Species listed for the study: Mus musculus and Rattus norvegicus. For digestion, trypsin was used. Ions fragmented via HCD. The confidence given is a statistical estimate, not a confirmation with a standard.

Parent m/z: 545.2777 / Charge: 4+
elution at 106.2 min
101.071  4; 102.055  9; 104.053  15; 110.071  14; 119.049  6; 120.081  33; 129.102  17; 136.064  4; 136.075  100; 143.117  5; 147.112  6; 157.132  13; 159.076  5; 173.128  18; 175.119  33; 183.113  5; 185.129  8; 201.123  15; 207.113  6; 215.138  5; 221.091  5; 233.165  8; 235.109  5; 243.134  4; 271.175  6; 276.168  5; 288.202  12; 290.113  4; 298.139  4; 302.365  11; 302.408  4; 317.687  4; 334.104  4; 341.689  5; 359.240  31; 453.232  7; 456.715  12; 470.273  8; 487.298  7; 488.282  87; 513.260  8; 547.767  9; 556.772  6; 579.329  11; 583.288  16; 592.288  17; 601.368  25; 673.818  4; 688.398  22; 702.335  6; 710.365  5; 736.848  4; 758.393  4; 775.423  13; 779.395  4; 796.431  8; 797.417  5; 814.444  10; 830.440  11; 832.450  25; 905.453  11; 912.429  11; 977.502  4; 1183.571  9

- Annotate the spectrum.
  102.055 is E immonium; 104.053 is M immonium; 110.071 is H immonium; 136.075 is Y immonium; 157.132 is int(AL-CO); 159.076 is int(SA); 173.128 is int(LS-CO); 175.119 is y1; 183.113 is int(LS-H2O); 185.129 is int(AL); 201.123 is int(LS); 207.113 is int(AY-CO); 215.138 is int(IQ[+0.9840]-CO); 221.091 is int(YG); 235.109 is int(AY); 243.134 is int(IQ[+0.9840]); 271.175 is y2-NH3; 288.202 is y2; 334.104 is int(MSD); 359.240 is y3; 456.715 is b8++; 470.273 is y4-H2O; 488.282 is y4; 513.260 is b9++; 547.767 is b10-H2O++; 556.772 is b10++; 579.329 is b5; 583.288 is b11-H2O++; 592.288 is b11++; 601.368 is y5; 673.818 is b12++; 688.398 is y6; 702.335 is b13++; 710.365 is b6; 736.848 is b14-H2O++; 758.393 is y7-NH3; 775.423 is y7; 779.395 is b7-H2O; 814.444 is y8-H2O; 832.450 is y8; 912.429 is b8; 977.502 is y9-H2O; 1183.571 is b11

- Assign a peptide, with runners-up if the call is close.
  KHEALMSDLSAYGSSIQ[+0.9840]ALR
Certainty: near certain

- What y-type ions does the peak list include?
  y1, y2, y3, y4, y5, y6, y7 and y8.

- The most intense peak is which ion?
  The m/z 136.075 peak is Y immonium, meaning the immonium ion of tyrosine.

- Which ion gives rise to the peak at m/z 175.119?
  m/z 175.119 represents y1, namely the last residue (R), charge 1+.